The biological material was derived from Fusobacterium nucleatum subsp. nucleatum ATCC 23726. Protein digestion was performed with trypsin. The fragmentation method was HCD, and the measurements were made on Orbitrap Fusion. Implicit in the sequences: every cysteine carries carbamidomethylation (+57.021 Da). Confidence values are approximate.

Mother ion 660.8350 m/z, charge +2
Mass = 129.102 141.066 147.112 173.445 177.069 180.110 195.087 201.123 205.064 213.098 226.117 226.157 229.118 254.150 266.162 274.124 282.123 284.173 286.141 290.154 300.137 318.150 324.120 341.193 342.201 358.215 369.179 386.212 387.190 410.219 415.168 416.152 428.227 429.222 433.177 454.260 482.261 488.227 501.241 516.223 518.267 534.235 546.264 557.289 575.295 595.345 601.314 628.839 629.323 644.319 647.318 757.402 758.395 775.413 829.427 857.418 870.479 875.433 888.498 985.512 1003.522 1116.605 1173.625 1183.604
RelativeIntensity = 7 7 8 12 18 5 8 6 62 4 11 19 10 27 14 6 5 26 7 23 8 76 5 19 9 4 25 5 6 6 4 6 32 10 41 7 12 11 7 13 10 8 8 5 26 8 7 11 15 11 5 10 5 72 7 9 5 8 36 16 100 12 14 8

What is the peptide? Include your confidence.
* M(ox)GIDLLSFSGHK, 99%

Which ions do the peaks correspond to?
1003.52 y9
318.15 b3
775.41 y7
205.06 b2
433.18 b4
888.50 y8
428.23 y4
254.15 b3-CH4SO
575.30 y5
284.17 y2
369.18 b4-CH4SO
290.15 a3
341.19 y3
177.07 a2
985.51 y9-H2O
266.16 y2-H2O
1173.63 y11
1116.61 y10
482.26 b5-CH4SO
644.32 y6-H2O
628.84 parent-CH4SO 2+
757.40 y7-H2O
518.27 a5
229.12 internal ID
342.20 internal IDL
195.09 internal GH
300.14 b3-H2O
546.26 b5
147.11 y1
595.35 b6-CH4SO
875.43 b8-H2O
141.07 b2-CH4SO
129.10 y1-H2O
286.14 internal GID
201.12 internal LS
410.22 y4-H2O
557.29 y5-H2O
758.40 y7-NH3
870.48 y8-H2O
415.17 b4-H2O

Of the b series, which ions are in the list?
b2, b3, b4 and b5.

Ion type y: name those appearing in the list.
y1, y2, y3, y4, y5, y7, y8, y9, y10 and y11.